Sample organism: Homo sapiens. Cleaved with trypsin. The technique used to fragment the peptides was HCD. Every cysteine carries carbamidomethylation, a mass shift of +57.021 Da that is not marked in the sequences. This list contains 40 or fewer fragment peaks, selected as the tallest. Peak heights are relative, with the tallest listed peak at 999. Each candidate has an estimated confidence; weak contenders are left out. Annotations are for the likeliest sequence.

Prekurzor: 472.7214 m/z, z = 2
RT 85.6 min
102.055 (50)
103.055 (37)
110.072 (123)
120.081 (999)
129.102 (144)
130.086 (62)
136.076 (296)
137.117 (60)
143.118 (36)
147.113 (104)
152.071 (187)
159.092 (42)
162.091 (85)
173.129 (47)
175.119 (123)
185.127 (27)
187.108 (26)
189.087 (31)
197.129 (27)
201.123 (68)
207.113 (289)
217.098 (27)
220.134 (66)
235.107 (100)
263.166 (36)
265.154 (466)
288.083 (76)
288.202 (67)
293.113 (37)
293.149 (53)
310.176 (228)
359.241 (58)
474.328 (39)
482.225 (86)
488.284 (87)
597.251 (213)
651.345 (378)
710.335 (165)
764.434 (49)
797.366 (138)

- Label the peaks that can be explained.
  147.113 [y1], 310.176 [y2], 482.225 [y4], 597.251 [y5], 710.335 [y6], 797.366 [y7], 235.107 [b2], 129.102 [y1-H2O], 130.086 [y1-NH3], 293.149 [y2-NH3], 217.098 [b2-H2O], 207.113 [a2], 173.129 [int(SL-CO)], 201.123 [int(SL)], 288.083 [int(N(deam)GD)], 120.081 [imm. F], 136.076 [imm. Y]

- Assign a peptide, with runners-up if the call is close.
  FSLN(deam)GDYK
Est. probability: 99%